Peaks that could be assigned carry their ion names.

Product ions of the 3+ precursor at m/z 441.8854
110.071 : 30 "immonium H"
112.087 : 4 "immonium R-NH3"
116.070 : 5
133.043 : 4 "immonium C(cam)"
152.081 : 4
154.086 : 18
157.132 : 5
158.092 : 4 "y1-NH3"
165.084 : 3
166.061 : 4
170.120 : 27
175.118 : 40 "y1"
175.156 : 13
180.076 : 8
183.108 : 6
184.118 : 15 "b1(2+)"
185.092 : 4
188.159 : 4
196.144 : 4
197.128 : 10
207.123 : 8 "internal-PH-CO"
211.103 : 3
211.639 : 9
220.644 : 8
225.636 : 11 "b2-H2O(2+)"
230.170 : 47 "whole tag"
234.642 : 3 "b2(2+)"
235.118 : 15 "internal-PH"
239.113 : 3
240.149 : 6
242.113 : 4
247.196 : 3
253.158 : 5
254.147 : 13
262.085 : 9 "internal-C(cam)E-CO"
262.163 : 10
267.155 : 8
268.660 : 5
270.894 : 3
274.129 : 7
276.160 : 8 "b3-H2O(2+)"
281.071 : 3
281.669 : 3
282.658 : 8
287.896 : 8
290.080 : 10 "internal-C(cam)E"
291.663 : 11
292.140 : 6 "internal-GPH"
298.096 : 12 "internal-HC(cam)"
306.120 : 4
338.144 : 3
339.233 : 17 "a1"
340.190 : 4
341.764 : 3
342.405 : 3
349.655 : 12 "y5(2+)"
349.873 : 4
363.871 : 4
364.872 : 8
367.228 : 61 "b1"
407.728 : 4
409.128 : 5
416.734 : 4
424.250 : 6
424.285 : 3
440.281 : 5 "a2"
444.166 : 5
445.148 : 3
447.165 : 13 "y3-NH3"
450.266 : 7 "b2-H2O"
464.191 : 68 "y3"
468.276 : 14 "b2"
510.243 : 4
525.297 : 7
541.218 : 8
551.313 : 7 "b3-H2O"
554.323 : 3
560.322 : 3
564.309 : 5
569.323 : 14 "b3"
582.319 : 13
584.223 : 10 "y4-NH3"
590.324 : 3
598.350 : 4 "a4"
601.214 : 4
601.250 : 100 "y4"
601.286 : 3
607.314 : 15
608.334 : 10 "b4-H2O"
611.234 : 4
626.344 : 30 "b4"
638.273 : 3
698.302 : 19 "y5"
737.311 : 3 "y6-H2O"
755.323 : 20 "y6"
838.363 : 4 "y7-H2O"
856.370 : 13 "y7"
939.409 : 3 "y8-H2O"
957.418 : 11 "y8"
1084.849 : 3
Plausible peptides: {"(tmt)-HTTGPHC(cam)ER": "confident, 99%"}
Modified residues: a TMT 6/10/11-plex tag on the N-terminus and carbamidomethylation on C7; Explained intensity: 64%; Neutral mass: 1322.634 Da; Stretches of unproven order: C7-E8

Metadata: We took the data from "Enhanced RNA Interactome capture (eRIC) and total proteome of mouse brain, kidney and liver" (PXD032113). Origin (species): Mus musculus. Ex vivo enhanced RNA interactome capture (eRIC) was used to define the RNA-bound proteomes of mouse brain, kidney and liver, comparing UV-crosslinked organ cryosections with non-crosslinked controls and with the total proteome input. Organ cryosections UV-crosslinked (254 nm) or not, lysed, poly(A) RNPs captured on LNA2.T beads and RNase-eluted; SP3 digestion, TMT10plex labelling, high-pH fractionation; nano-LC C18 on Orbitrap Fusion Lumos, positive DDA. Experimental condition: strain: C57BL/6J; genotype: wild type. Proteolysis: trypsin. Tandem mass spectra were obtained on Orbitrap Fusion Lumos.